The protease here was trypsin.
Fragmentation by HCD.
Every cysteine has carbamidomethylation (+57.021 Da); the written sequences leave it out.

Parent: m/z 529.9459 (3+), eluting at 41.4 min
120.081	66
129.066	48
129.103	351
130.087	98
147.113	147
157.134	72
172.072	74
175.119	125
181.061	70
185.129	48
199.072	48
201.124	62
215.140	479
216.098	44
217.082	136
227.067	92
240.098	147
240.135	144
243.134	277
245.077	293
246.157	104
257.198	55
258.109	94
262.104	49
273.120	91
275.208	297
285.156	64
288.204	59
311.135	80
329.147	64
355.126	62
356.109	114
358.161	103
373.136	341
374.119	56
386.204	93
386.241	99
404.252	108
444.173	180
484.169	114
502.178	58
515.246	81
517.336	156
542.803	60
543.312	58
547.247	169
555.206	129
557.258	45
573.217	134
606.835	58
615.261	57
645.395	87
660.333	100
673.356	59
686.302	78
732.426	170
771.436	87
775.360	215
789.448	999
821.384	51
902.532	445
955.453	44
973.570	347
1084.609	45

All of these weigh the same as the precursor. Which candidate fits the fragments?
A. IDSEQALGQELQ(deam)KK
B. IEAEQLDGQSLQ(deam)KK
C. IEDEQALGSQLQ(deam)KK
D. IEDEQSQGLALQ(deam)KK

Best fit: C
Matched b and y ions per candidate: 4 for A, 8 for B, 14 for C and 9 for D.

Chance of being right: 0.99
Assigned peaks: {"147.113": "y(1)", "275.208": "y(2)", "404.252": "y(3)", "517.336": "y(4)", "645.395": "y(5)", "732.426": "y(6)", "789.448": "y(7)", "902.532": "y(8)", "973.570": "y(9)", "673.356": "y(12) 2+", "243.134": "b(2)", "358.161": "b(3)", "615.261": "b(5)", "686.302": "b(6)", "129.103": "y(1)-H2O", "130.087": "y(1)-NH3", "257.198": "y(2)-H2O", "386.241": "y(3)-H2O", "771.436": "y(7)-H2O", "1084.609": "y(10)-NH3", "542.803": "y(10)-NH3 2+", "606.835": "y(11)-H2O 2+", "215.140": "a(2)", "157.134": "internal AL-CO", "185.129": "internal AL", "216.098": "internal SQ", "217.082": "internal ED-CO", "227.067": "internal ED-H2O", "240.098": "internal EQ-H2O", "245.077": "internal ED", "258.109": "internal EQ", "273.120": "internal GSQ", "311.135": "internal EQA-H2O", "329.147": "internal EQA", "355.126": "internal DEQ-H2O", "356.109": "internal EDE-H2O", "373.136": "internal DEQ", "374.119": "internal EDE", "386.204": "internal LGSQ", "444.173": "internal DEQA", "502.178": "internal EDEQ"}